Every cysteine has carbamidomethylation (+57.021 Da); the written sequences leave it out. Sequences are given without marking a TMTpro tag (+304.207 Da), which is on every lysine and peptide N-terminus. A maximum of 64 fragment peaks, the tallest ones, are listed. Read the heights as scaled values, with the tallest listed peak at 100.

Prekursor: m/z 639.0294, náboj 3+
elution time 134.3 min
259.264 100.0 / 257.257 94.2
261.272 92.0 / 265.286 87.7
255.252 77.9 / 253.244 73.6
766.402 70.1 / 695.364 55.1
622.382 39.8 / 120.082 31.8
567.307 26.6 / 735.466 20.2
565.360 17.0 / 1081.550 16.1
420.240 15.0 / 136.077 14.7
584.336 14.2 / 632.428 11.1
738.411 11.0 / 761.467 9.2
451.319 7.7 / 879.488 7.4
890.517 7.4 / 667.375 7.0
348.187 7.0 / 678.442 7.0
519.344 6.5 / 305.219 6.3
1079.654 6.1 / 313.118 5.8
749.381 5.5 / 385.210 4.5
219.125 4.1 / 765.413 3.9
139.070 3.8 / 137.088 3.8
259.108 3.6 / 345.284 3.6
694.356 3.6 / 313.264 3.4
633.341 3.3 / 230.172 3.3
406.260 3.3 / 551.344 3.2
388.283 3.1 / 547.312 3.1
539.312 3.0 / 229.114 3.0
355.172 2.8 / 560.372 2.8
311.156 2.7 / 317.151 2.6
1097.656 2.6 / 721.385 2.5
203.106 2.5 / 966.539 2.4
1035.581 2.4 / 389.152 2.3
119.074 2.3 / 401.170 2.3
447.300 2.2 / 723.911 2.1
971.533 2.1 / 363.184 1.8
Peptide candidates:
1. DFQAISDVIGNK (high)
PTMs: only the fixed ones | Theoretical neutral mass: 1914.0708 Da | Mass error: -2.3 ppm | Intensity explained: 32% | Backbone bonds with an ion: 10 of 11 | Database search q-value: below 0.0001 | Neutral mass: 1914.066 Da | Order not shown by the fragments: S6-D7
Interpreted peaks:
259.264 100.0 <unassigned> / 257.257 94.2 <unassigned>
261.272 92.0 <unassigned> / 265.286 87.7 <unassigned>
255.252 77.9 <unassigned> / 253.244 73.6 <unassigned>
766.402 70.1 <b(4)> / 695.364 55.1 <b(3)>
622.382 39.8 <y(3)> / 120.082 31.8 <F immonium>
567.307 26.6 <b(2)> / 735.466 20.2 <y(4)>
565.360 17.0 <y(2)> / 1081.550 16.1 <b(7)>
420.240 15.0 <b(1)> / 136.077 14.7 <unassigned>
584.336 14.2 <unassigned> / 632.428 11.1 <unassigned>
738.411 11.0 <a(4)> / 761.467 9.2 <unassigned>
451.319 7.7 <y(1)> / 879.488 7.4 <b(5)>
890.517 7.4 <unassigned> / 667.375 7.0 <a(3)>
348.187 7.0 <unassigned> / 678.442 7.0 <unassigned>
519.344 6.5 <unassigned> / 305.219 6.3 <unassigned>
1079.654 6.1 <unassigned> / 313.118 5.8 <unassigned>
749.381 5.5 <b(4)-NH3> / 385.210 4.5 <DVIG internal>
219.125 4.1 <unassigned> / 765.413 3.9 <unassigned>
139.070 3.8 <unassigned> / 137.088 3.8 <unassigned>
259.108 3.6 <unassigned> / 345.284 3.6 <unassigned>
694.356 3.6 <unassigned> / 313.264 3.4 <unassigned>
633.341 3.3 <unassigned> / 230.172 3.3 <unassigned>
406.260 3.3 <unassigned> / 551.344 3.2 <unassigned>
388.283 3.1 <unassigned> / 547.312 3.1 <unassigned>
539.312 3.0 <a(2)> / 229.114 3.0 <unassigned>
355.172 2.8 <unassigned> / 560.372 2.8 <unassigned>
311.156 2.7 <unassigned> / 317.151 2.6 <unassigned>
1097.656 2.6 <unassigned> / 721.385 2.5 <unassigned>
203.106 2.5 <unassigned> / 966.539 2.4 <unassigned>
1035.581 2.4 <unassigned> / 389.152 2.3 <unassigned>
119.074 2.3 <unassigned> / 401.170 2.3 <unassigned>
447.300 2.2 <unassigned> / 723.911 2.1 <unassigned>
971.533 2.1 <unassigned> / 363.184 1.8 <unassigned>

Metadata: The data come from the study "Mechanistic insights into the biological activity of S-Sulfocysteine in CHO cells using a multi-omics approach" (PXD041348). Derived from Cricetulus griseus. Recorded for this sample: run type: fraction series; strain: CHO-K1 GS; material: cells; extract: tryptic peptides, high pH reversed-phase fraction; fraction: fraction 3. The proteins underwent trypsin digestion. Instrument = timsTOF Pro.